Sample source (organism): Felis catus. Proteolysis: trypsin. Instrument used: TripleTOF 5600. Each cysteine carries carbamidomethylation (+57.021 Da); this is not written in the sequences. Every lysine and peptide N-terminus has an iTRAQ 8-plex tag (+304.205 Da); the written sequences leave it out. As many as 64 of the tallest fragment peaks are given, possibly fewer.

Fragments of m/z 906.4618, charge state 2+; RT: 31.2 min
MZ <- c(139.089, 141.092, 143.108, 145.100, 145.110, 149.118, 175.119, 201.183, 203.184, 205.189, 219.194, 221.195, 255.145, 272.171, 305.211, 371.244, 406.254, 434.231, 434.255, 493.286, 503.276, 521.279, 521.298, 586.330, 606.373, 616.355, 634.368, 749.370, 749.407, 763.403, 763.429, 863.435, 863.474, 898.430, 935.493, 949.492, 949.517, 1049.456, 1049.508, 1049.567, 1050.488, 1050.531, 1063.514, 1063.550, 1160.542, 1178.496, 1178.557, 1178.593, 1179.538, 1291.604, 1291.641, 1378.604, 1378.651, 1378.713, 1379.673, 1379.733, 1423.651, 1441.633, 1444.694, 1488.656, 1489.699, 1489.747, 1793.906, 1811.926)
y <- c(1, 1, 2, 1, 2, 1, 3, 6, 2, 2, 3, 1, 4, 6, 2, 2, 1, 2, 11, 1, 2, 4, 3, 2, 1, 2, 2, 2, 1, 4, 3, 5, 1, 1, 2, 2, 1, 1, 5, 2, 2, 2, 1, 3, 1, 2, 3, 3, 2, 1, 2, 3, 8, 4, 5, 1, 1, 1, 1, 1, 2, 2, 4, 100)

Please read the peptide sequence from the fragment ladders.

Charge 2+ and m/z 906.4618 put the neutral mass of the precursor at 1810.909 Da.

y-ion series, C-terminus onward, starting at 19.018 (water plus a proton):
y1 175.119: +156.101 = R
y2 272.171: +97.052 = P
y3 371.244: +99.073 = V
y5 586.330: +215.086 = a gap that may be N + T, or Q + S (this step gives no order)
y7 863.435: +277.105 = a gap that may be N + Y (this step gives no order)
y8 1049.508: +186.073 = W
y9 1178.557: +129.049 = E
y10 1291.641: +113.084 = L/I
Beyond the last y ion, up to the whole peptide (MH+): 520.28 = a gap that may be D + T, or E + S, after taking off the terminal +304.21 (this step gives no order)

b ions, from the N-terminus, starting at a proton (1.007):
b1 434.255: +433.248 = E with the terminal +304.21
b2 521.279: +87.024 = S
b3 634.368: +113.089 = L/I
b4 763.403: +129.035 = E
b5 949.492: +186.089 = W
b6 1063.550: +114.058 = N

b 1063.550 plus y 586.330 differs from the neutral mass plus two protons by 163.04 = Y

Sequence with mass gaps: ESLEWNY<215.086>VPR. Each L may be isoleucine.

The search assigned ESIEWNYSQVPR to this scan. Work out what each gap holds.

SQ weighs 215.091, for the gap of 215.086.
The whole peptide comes to 1810.916 Da, against 1810.909 measured.

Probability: 0.99
Ion assignments: 175.119 y1, 255.145 y2-NH3, 272.171 y2, 305.211 cleaved tag, 371.244 y3, 406.254 a1, 434.255 b1, 493.286 a2, 503.276 b2-H2O, 521.279 b2, 586.330 y5, 606.373 a3, 616.355 b3-H2O, 634.368 b3, 763.403 b4, 863.435 y7, 949.492 b5, 1049.508 y8, 1063.550 b6, 1160.542 y9-H2O, 1178.557 y9, 1291.641 y10, 1378.651 y11, 1811.926 parent